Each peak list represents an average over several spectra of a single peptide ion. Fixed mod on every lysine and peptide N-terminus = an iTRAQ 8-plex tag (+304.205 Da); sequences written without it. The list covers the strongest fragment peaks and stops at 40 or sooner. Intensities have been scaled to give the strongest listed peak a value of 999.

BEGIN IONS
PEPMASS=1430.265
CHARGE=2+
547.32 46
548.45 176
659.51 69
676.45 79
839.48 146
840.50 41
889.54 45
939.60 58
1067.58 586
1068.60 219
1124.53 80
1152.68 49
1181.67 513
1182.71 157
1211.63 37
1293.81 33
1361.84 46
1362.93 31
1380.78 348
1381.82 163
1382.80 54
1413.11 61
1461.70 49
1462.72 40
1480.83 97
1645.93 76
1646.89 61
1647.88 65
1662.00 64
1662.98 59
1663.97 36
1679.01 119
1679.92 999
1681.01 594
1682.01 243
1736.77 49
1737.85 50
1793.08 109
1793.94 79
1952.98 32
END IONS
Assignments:
mz,ion
547.32,b_2
548.45,y_2
659.51,y_3-17
839.48,b_4
889.54,y_5
1067.58,b_6
1068.60,b_6 isotope
1152.68,a_7
1293.81,y_9
1380.78,y_10
1381.82,y_10 isotope
1461.70,b_10-18
1462.72,b_10-18 isotope
1662.00,y_13-18
1679.92,y_13
1681.01,y_13 isotope
1736.77,b_13
1737.85,b_13 isotope
1793.08,y_14
1793.94,y_14 isotope
1952.98,b_15-18
Candidate sequences:
* LEEYVEIPSDSGISFNVQPK (99%)
Mods: only the fixed ones; Chemical formula: C115[13C]14H203N29[15N]2O41; Theoretical neutral mass: 2858.5163 Da; Matched intensity: 67%; Order taken from the database: L1-E2, E3-Y4, V5-E6, P8-D10, G12-I13, S14-F15, N16-Q18, P19-K20

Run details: The sample analysed here came from Arabidopsis thaliana. Frag. method: CID. Low-resolution MS/MS; allow 0.5 m/z on fragment masses.